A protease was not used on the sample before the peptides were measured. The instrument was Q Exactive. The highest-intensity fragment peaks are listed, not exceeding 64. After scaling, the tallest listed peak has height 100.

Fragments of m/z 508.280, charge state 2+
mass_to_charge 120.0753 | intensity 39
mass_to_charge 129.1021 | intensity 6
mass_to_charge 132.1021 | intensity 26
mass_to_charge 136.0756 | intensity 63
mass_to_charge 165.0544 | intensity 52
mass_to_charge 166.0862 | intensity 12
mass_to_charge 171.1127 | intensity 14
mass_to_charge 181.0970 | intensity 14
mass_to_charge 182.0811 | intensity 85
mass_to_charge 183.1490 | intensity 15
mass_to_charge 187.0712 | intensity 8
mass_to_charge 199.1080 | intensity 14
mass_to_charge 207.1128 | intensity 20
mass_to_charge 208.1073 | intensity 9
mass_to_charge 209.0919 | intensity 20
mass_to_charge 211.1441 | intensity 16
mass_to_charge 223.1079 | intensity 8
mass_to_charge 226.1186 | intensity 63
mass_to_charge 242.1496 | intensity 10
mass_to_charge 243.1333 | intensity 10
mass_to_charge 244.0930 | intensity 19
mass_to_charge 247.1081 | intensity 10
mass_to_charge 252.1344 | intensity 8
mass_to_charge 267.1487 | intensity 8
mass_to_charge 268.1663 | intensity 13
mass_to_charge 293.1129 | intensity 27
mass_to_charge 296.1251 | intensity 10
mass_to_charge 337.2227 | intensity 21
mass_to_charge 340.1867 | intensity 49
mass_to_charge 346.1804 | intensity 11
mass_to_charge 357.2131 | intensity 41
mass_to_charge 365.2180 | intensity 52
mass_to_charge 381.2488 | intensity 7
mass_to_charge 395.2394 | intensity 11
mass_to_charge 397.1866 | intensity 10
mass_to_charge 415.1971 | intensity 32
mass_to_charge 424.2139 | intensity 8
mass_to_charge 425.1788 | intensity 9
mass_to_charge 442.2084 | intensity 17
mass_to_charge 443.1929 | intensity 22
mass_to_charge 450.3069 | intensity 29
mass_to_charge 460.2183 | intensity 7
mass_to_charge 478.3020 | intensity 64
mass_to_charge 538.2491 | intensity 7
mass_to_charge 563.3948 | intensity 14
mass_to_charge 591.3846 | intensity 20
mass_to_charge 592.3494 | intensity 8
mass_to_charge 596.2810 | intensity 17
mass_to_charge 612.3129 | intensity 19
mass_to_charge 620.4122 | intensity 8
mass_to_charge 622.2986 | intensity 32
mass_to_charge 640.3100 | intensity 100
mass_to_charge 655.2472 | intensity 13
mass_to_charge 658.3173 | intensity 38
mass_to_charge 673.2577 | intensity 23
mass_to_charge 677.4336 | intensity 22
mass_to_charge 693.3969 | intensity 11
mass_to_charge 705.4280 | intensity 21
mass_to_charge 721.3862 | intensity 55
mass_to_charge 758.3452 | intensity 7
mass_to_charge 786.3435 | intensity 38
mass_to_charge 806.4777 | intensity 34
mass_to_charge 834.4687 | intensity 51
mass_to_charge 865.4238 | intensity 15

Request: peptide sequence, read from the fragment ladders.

The precursor appears at m/z 508.280 with charge 2+; its neutral mass is 1014.545 Da.

Here is the b series, read from the N-terminus and starting from a proton (1.007):
b2 211.1441: +210.1368 = a gap that may be L/I + P (this step gives no order)
b4 365.2180: +154.0739 = a gap that may be G + P (this step gives no order)
b5 478.3020: +113.0840 = L/I
b6 591.3846: +113.0826 = L/I
b 705.4280: +114.0434 = a gap consistent with N, or G + G
b 834.4687: +129.0407 = E
The whole peptide (MH+ - H2O) lies 163.07 above the last b ion, matching Y

The steps fix [210.1368 Da][154.0739 Da]LL[114.0434 Da]EY, where a mass stands for residues that they leave open. L stands for leucine or isoleucine, which have the same mass.

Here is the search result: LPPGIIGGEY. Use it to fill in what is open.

210.1368 Da is LP, whose residues add up to 210.137.
154.0739 Da is PG, whose residues add up to 154.074.
114.0434 Da is GG, whose residues add up to 114.043.
Whole peptide: calculated 1014.539 Da, measured 1014.545.

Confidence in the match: 99%
Assigned peaks: 136.0756 is Y immonium, 182.0811 is y1, 183.1490 is a2, 211.1441 is b2, 244.0930 is int. GGE, 252.1344 is int. PPG, 268.1663 is int. PGI, 293.1129 is y2-H2O, 337.2227 is a4, 365.2180 is b4, 381.2488 is int. PGII, 450.3069 is a5, 478.3020 is b5, 538.2491 is y5, 563.3948 is a6, 591.3846 is b6, 677.4336 is a8, 705.4280 is b8, 806.4777 is a9, 834.4687 is b9